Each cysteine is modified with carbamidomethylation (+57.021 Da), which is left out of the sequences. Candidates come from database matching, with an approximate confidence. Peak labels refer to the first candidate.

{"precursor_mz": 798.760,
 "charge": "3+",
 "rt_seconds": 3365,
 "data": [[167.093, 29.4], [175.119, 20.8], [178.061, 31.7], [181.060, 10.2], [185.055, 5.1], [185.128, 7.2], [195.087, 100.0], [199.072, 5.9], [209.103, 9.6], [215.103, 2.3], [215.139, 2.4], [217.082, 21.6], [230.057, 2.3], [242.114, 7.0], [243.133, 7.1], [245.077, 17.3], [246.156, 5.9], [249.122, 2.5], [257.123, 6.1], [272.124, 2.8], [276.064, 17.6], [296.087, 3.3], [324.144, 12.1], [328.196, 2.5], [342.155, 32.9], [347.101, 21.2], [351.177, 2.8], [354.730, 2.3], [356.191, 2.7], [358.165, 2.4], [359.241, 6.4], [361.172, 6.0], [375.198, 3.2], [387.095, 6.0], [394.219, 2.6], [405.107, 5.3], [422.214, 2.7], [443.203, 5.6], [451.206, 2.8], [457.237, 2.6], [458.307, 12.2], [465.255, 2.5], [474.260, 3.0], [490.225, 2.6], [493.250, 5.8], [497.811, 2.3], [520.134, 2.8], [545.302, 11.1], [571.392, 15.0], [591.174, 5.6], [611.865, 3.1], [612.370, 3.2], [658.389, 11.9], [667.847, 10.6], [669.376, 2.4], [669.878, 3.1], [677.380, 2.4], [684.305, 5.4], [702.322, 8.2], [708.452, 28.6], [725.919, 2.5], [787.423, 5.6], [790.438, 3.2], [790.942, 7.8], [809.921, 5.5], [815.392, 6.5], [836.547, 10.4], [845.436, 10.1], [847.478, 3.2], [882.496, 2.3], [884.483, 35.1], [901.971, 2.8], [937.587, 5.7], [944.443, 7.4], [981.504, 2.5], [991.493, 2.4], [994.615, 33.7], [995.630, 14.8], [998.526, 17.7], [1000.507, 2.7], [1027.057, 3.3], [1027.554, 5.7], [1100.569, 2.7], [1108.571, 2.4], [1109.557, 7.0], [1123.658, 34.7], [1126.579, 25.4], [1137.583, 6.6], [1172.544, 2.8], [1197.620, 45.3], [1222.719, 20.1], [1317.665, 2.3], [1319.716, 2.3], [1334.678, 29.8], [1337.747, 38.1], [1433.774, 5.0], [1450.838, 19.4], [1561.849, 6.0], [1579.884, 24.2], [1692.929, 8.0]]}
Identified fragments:
m/z 175.119: y1 +R
m/z 246.156: y2 +A
m/z 359.241: y3 +L
m/z 458.307: y4 +V
m/z 571.392: y5 +I
m/z 708.452: y6 +H
m/z 354.730: y6^2
m/z 836.547: y7 +K
m/z 937.587: y8 +T
m/z 994.615: y9 +G
m/z 497.811: y9^2
m/z 1123.658: y10 +E
m/z 1222.719: y11 +V
m/z 611.865: y11^2
m/z 1337.747: y12 +D
m/z 669.376: y12^2
m/z 1450.838: y13 +L
m/z 725.919: y13^2
m/z 1579.884: y14 +E
m/z 790.438: y14^2
m/z 882.496: y16^2 +AI
m/z 1027.057: y19^2 +TST
m/z 195.087: b2 +GH
m/z 342.155: b3 +F
m/z 443.203: b4 +T
m/z 702.322: b7 +STA
m/z 815.392: b8 +I
m/z 944.443: b9 +E
m/z 1172.544: b11 +LD
m/z 1561.849: y14-H2O
m/z 324.144: b3-H2O
m/z 684.305: b7-H2O
m/z 167.093: a2
m/z 185.128: AI internal
m/z 215.103: DV internal
m/z 215.139: IE-CO internal
m/z 243.133: IE internal
m/z 249.122: FT internal
m/z 361.172: TSTA internal
m/z 612.370: y11^2+i
m/z 669.878: y12^2+i
m/z 1027.554: y19^2+i
Call: GHFTSTAIELDVEGTKHIVLAR, 90%
Modified residues: none
Bonds covered: 19 of 21
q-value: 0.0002
Precursor neutral mass: 2393.258 Da

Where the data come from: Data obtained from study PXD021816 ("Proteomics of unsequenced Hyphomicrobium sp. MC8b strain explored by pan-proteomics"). The sample material stems from Hyphomicrobium sp. MC8b. The sample: strain: MC8b; material: cells; medium: mineral minimal medium; time: exponential phase; genome: PRJEB40967. Protease: trypsin. Analysis was carried out on Q Exactive HF.